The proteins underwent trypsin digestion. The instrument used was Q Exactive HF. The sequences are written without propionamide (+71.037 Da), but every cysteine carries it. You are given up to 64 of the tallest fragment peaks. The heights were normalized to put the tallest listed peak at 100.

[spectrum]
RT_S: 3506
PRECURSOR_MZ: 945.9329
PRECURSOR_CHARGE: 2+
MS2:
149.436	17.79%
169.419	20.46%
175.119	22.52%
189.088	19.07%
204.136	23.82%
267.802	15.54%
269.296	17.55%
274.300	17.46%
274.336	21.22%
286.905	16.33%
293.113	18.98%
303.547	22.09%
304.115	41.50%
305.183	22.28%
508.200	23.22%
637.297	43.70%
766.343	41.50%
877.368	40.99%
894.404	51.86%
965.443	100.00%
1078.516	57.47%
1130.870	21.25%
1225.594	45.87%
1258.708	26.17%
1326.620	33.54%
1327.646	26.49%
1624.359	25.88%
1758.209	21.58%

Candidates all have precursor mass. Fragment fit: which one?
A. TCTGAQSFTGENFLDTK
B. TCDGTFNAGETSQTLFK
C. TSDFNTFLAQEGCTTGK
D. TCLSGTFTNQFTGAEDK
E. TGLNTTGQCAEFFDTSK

Which one? C, TSDFNTFLAQEGCTTGK.

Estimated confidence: very strong, 99%
Assigned peaks: {"b2": 189.088, "y2": 204.136, "b3": 304.115, "y3": 305.183, "y6": 637.297, "y7": 766.343, "y8-NH3": 877.368, "y8": 894.404, "y9": 965.443, "y10": 1078.516, "y11": 1225.594, "y12": 1326.620}